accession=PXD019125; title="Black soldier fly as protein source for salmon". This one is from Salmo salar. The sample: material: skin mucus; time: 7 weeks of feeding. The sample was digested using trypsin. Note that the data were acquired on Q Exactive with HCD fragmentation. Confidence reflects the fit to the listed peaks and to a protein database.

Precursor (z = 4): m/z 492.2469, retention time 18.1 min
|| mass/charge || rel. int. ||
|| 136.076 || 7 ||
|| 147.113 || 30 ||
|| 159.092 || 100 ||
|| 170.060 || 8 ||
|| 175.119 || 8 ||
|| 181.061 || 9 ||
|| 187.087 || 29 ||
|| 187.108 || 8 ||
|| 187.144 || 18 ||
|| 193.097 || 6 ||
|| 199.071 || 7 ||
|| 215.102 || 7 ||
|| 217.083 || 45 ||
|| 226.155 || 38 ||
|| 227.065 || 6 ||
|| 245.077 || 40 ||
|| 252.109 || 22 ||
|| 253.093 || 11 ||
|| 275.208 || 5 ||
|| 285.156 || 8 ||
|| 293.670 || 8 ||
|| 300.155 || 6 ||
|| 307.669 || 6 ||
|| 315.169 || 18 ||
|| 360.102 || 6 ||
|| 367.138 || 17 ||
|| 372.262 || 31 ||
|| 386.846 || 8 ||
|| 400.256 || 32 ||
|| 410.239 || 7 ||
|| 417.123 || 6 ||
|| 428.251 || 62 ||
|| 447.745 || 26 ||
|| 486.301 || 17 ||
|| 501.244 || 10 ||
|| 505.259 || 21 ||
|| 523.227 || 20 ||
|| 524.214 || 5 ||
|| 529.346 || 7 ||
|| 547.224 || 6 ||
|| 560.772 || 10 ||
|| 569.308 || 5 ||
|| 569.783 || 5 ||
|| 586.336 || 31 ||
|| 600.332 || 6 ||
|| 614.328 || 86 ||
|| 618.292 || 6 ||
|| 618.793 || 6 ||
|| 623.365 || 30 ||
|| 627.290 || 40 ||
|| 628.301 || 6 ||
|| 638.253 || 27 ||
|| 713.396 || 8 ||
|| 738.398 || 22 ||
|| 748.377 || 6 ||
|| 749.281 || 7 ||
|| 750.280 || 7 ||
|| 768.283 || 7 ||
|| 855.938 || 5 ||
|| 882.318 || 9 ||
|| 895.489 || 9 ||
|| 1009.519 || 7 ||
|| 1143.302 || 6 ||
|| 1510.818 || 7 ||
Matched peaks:
147.113	y1 +K
275.208	y2 +K
372.262	y3 +P
486.301	y4 +N
623.365	y5 +H
738.398	y6 +D
447.745	y8^2 +GV
1009.519	y9 +D
505.259	y9^2
569.783	y10^2 +E
627.290	y11^2 +D
315.169	b3 +KGE
428.251	b4 +I
614.328	b5 +W
307.669	b5^2
713.396	b6 +V
560.772	y10-H2O^2
618.292	y11-H2O^2
410.239	b4-H2O
400.256	a4
586.336	a5
187.108	int. VD-CO
215.102	int. VD
217.083	int. DE-CO
226.155	int. PK
227.065	int. DE-H2O
245.077	int. DE
252.109	int. HN
253.093	int. DH
300.155	int. GEI
360.102	int. DED
367.138	int. DHN
417.123	int. DEDG
159.092	W immonium
618.793	y11-H2O^2 13C
Peptide candidates: {"KGEIWVDEDGVDHNPKK": "high"}
PTMs: none
Elemental formula: C86H132N24O29
Error: -0.4 ppm
Intensity explained: 75%
Backbone bonds with an ion: 13 of 16
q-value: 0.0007
Organism: Salmo salar
Observed mass: 1964.958 Da
Order not shown by the fragments: K1-E3, G10-V11